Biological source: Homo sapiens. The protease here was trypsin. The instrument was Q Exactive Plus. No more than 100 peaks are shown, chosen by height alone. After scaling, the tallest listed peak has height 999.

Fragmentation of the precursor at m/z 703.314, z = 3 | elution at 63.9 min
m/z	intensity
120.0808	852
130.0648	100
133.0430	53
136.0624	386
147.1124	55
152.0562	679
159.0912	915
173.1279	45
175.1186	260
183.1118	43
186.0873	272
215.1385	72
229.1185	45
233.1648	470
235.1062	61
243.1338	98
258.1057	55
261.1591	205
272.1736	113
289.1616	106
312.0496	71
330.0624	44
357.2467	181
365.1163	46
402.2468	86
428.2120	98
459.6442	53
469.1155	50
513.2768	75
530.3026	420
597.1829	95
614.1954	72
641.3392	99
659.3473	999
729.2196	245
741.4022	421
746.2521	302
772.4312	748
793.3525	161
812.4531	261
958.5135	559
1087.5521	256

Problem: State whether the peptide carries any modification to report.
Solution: Yes - carbamidomethylation on C1.

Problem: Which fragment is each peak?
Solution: y5 at 659.3473, immonium W at 159.0912, immonium F at 120.0808, y6 at 772.4312, y7 at 958.5135, y4 at 530.3026, b6 at 746.2521, y1 at 175.1186, y8 at 1087.5521, b6-NH3 at 729.2196, y2 at 289.1616, y5-H2O at 641.3392, LE internal at 243.1338, y3 at 402.2468, y4-NH3 at 513.2768, LE-CO internal at 215.1385, b5-NH3 at 614.1954, a1 at 133.0430

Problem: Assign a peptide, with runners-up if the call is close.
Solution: C[Carbamidomethyl]NNNQDFQEWLEQLNR 0.99

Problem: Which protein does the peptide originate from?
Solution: Rho guanine nucleotide exchange factor 6 (ARHGEF6, Q15052), residues 530 to 545.

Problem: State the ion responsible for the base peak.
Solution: m/z 659.3473 is y5: the last 5 residues (EQLNR), charge 1+.